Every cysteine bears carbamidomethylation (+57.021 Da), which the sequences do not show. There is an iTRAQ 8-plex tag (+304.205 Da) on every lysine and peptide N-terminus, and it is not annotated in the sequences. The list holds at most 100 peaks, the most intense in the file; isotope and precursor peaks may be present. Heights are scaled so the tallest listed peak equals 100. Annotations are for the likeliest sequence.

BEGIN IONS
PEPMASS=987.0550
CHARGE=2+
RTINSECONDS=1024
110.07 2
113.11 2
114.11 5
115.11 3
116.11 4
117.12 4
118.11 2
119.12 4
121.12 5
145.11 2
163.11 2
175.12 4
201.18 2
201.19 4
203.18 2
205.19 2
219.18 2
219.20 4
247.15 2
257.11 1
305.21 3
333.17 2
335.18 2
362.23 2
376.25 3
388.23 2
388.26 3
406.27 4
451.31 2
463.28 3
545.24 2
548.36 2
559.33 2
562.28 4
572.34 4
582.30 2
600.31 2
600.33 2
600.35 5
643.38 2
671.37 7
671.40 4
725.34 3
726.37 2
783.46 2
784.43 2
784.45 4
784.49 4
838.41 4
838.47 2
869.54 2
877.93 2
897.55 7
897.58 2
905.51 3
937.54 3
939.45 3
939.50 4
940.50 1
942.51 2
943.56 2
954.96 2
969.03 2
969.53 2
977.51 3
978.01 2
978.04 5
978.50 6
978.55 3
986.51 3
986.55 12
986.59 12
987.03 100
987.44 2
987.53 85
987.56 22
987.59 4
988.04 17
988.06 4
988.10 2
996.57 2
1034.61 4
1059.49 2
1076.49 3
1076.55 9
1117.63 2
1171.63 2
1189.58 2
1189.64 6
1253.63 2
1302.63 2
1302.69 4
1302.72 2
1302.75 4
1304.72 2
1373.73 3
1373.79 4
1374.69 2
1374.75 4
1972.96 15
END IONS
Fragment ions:
| m/z | ion |
|---|---|
| 175.12 | y(1)+ +R |
| 562.28 | y(5)+ |
| 725.34 | y(6)+ +Y |
| 838.41 | y(7)+ +L |
| 1076.55 | y(9)+ +HT |
| 1189.64 | y(10)+ +L |
| 1302.69 | y(11)+ +L |
| 1373.73 | y(12)+ +A |
| 406.27 | b(1)+ +T |
| 463.28 | b(2)+ +G |
| 600.35 | b(3)+ +H |
| 671.37 | b(4)+ +A |
| 784.45 | b(5)+ +L |
| 897.55 | b(6)+ +L |
| 1034.61 | b(7)+ +H |
| 1059.49 | y(9)-NH3+ |
| 1117.63 | b(8)-H2O+ |
| 559.33 | b(8)-H2O++ |
| 572.34 | a(3)+ |
| 643.38 | a(4)+ |
| 978.04 | precursor-H2O++ |
| 987.03 | precursor++ |
| 110.07 | imm(H) |
| 113.11 | reporter ion |
| 114.11 | reporter ion |
| 115.11 | reporter ion |
| 116.11 | reporter ion |
| 117.12 | reporter ion |
| 118.11 | reporter ion |
| 119.12 | reporter ion |
| 121.12 | reporter ion |
| 987.53 | precursor++ isotope |
| 988.04 | precursor++ 2nd isotope |
Possible sequences:
#1 TGHALLHTLYGQAMR [99%]
Modifications: only the fixed ones; Formula: C80[13C]7H141N26[15N]O23S; Theoretical neutral mass: 1972.0620 Da; Precursor error: +17.0 ppm; Explained intensity: 60%; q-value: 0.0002; Observed mass: 1972.095 Da; Residues whose order the peaks leave open: G11-M14

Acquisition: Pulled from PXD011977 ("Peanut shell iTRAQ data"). The material is from Arachis hypogaea. Conditions of this sample: run type: fraction series; material: shell; extract: high-pH reversed-phase peptide fraction; itraq channels: mixed treatment conditions. The peptides result from digestion with trypsin. Run on TripleTOF 5600.